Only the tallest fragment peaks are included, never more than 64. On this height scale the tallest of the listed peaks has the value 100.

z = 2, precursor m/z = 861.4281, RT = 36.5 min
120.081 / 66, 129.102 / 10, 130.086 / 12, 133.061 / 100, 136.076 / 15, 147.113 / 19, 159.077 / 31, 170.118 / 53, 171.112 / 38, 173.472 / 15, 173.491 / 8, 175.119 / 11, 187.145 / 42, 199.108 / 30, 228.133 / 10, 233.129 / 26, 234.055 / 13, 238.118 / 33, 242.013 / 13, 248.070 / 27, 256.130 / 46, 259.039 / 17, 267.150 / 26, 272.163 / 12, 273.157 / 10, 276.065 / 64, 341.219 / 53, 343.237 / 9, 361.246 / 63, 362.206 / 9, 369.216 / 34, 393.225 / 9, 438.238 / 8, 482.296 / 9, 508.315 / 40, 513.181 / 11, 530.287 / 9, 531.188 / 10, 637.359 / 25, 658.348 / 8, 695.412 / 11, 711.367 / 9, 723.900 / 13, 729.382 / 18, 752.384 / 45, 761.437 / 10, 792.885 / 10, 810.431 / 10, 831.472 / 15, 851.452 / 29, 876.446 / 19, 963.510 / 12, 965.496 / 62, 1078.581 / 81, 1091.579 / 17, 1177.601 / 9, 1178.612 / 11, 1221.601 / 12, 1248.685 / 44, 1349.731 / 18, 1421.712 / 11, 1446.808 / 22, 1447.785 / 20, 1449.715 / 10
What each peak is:
  147.113 y1
  361.246 y2
  508.315 y3
  637.359 y4
  752.384 y5
  851.452 y6
  965.496 y7
  1078.581 y8
  1248.685 y10
  1349.731 y11
  723.900 y12++
  276.065 b2
  531.188 b5
  129.102 y1-H2O
  130.086 y1-NH3
  343.237 y2-H2O
  513.181 b5-H2O
  248.070 a2
  159.077 int. TG
  171.112 int. GI
  199.108 int. PT
  228.133 int. LN
  238.118 int. PTG-H2O
  256.130 int. PTG
  272.163 int. TGI
  341.219 int. ILN
  362.206 int. FK[hydroxyisobutyryl]
  369.216 int. PTGI
  482.296 int. PTGIL
  120.081 immonium F
Possible sequences:
#1 DC[Carbamidomethyl]PTGILNVDEFK[hydroxyisobutyryl]K [probable, 90%]
Theoretical neutral mass: 1720.8342 Da
Mass error: +4.3 ppm
Intensity explained: 61%
From protein: Neuron-specific calcium-binding protein hippocalcin (Hpca, P84075)
Position in protein: 37-50
Species: Mus musculus
Stretches of unproven order: D1-C2

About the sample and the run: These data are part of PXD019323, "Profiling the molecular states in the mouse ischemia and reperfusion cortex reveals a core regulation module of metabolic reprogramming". Organism(s): Mus musculus. The peptides result from digestion with trypsin. Instrument = Q Exactive Plus; fragmentation = HCD.